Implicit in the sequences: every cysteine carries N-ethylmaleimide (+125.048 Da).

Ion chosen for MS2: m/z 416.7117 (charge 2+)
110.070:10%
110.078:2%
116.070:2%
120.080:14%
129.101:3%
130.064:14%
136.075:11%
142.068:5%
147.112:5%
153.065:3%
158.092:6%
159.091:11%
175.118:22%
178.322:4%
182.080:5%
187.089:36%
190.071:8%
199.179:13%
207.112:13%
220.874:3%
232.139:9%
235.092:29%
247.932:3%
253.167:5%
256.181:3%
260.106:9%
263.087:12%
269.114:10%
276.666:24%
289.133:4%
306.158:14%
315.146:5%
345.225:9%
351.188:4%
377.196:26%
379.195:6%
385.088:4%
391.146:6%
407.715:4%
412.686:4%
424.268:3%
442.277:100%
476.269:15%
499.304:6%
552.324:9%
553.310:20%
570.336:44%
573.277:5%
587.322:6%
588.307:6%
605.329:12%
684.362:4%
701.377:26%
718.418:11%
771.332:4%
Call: MMQPLGR
Probability: 99%
Modified residues: none; Calculated monoisotopic mass: 831.4095 Da; Matched intensity: 46%; Residues whose order the peaks leave open: none
Ions assigned:
  175.118 y1
  232.139 y2
  345.225 y3
  442.277 y4
  570.336 y5
  701.377 y6
  351.188 y6^2
  263.087 b2
  391.146 b3
  158.092 y1-17
  424.268 y4-18
  553.310 y5-17
  235.092 a2
  260.106 int. MQ

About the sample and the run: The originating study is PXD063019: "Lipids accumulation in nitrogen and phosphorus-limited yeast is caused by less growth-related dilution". Species listed for the study: Yarrowia lipolytica and Rhodotorula toruloides. Sample details: strain: IFO0880; material: cells; method: label-free data-dependent acquisition, Orbitrap Fusion Lumos. Digested with trypsin. Dissociation method: HCD.